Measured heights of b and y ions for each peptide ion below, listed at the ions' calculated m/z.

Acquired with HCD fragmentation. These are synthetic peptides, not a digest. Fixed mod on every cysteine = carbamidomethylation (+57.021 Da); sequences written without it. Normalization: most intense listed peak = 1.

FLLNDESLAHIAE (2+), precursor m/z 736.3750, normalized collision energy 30
261.160   1.000 b2
1098.506   0.420 y10
1211.590   0.410 y11
469.241   0.250 y4
984.463   0.220 y9
740.394   0.210 y7
540.278   0.170 y5
148.060   0.160 y1
869.436   0.140 y8
374.244   0.100 b3
219.098   0.090 y2
570.788   0.070 b10++
606.299   0.070 y11++
1324.674   0.030 y12
603.314   0.020 b5

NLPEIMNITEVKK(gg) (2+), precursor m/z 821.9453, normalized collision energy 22
708.382   1.000 y11++
1415.756   0.130 y11
1076.577   0.070 y8
718.409   0.060 y5
228.134   0.050 b2
389.251   0.040 y2
764.924   0.040 y12++
945.536   0.040 y7
261.156   0.030 y1
567.314   0.030 b5
698.354   0.030 b6
488.319   0.020 y3
617.362   0.020 y4
812.397   0.020 b7
925.481   0.020 b8
1189.661   0.020 y9
1254.640   0.020 b11
454.230   0.010 b4
831.493   0.010 y6
1155.571   0.010 b10

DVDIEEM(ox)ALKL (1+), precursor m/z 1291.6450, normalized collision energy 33
330.130   1.000 b3
701.299   0.660 b6
572.256   0.630 b5
443.214   0.550 b4
919.371   0.440 b8
260.197   0.380 y2
848.334   0.350 b7
444.318   0.280 y4
591.353   0.240 y5
720.396   0.200 y6
215.103   0.180 b2
373.281   0.150 y3
962.523   0.120 y8
849.439   0.090 y7
1032.455   0.070 b9
1077.550   0.040 y9
1176.618   0.030 y10

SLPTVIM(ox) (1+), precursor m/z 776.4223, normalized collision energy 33
576.306   1.000 y5
279.137   0.740 y2
298.176   0.680 b3
166.053   0.430 y1
378.206   0.160 y3
498.292   0.130 b5
399.224   0.110 b4
201.123   0.100 b2
479.253   0.050 y4

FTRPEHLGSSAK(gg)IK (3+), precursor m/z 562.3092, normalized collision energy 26
804.457   1.000 y7
384.693   0.700 b6++
768.379   0.620 b6
441.235   0.470 b7++
469.746   0.230 b8++
747.436   0.220 y6
917.541   0.180 y8
459.274   0.160 y8++
769.907   0.150 b13++
513.262   0.130 b9++
631.320   0.120 b5
660.404   0.120 y5
713.365   0.120 b12++
147.113   0.080 y1
573.372   0.080 y4
640.852   0.060 y11++
502.335   0.050 y3
556.778   0.050 b10++
260.197   0.040 y2
527.804   0.040 y9++
718.902   0.040 y12++
405.224   0.030 b3

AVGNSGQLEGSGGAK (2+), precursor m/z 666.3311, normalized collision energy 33
718.373   1.000 y8
1161.549   0.920 y13
903.453   0.840 y10
476.246   0.740 y6
605.289   0.720 y7
990.485   0.690 y11
171.113   0.610 b2
332.193   0.200 y4
846.432   0.200 y9
228.134   0.160 b3
419.225   0.150 y5
147.113   0.130 y1
1104.528   0.120 y12
429.209   0.100 b5
342.177   0.090 b4
581.278   0.080 y13++
275.171   0.060 y3
495.746   0.050 y11++
218.150   0.040 y2
630.813   0.040 y14++
486.231   0.030 b6
552.768   0.030 y12++